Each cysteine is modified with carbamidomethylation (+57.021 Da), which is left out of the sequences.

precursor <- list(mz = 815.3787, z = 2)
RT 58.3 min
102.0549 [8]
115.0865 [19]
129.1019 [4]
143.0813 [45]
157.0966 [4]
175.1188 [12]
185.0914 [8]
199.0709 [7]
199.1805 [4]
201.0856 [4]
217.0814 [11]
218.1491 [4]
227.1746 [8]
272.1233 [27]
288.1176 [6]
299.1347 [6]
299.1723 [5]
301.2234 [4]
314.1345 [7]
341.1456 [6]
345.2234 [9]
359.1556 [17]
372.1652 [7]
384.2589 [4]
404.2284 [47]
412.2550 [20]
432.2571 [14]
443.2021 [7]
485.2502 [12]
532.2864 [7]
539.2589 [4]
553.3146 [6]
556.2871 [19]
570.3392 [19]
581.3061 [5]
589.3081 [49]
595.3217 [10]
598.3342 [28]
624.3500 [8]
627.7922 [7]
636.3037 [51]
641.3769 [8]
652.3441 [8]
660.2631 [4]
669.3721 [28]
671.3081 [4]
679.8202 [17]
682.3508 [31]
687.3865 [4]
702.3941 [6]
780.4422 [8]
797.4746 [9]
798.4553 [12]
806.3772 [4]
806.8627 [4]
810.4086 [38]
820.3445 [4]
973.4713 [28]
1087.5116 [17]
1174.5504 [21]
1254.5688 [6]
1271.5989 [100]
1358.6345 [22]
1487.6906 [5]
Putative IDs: {"AAESPSNYQSYSGIR": "high, 99%"}
Mods: none
Molecular formula: C69H104N20O26
Mass error: -0.1 ppm
Intensity explained: 61%
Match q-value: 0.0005
Precursor neutral mass: 1628.743 Da
Fragment matches:
102.0549 immonium E
115.0865 a2
143.0813 b2
157.0966 internal SP-CO
175.1188 y1
185.0914 internal SP
199.0709 internal ES-H2O
201.0856 internal AE
217.0814 internal ES
272.1233 b3
288.1176 internal AES
299.1347 internal PSN
314.1345 internal ESP
341.1456 b4-H2O
345.2234 y3
359.1556 b4
432.2571 y4
595.3217 y5
627.7922 y11-NH3 2+
636.3037 y11 2+
671.3081 y12-NH3 2+
679.8202 y12 2+
682.3508 y6
806.3772 parent-H2O 2+
806.8627 parent-NH3 2+
810.4086 y7
820.3445 b8
973.4713 y8
1087.5116 y9
1174.5504 y10
1254.5688 y11-NH3
1271.5989 y11
1358.6345 y12

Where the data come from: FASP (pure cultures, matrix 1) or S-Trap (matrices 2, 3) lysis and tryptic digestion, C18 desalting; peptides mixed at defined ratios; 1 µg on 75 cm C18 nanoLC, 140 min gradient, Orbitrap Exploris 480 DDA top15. Proteolytic enzyme: trypsin. How were the spectra acquired? On Orbitrap Exploris 480, using HCD.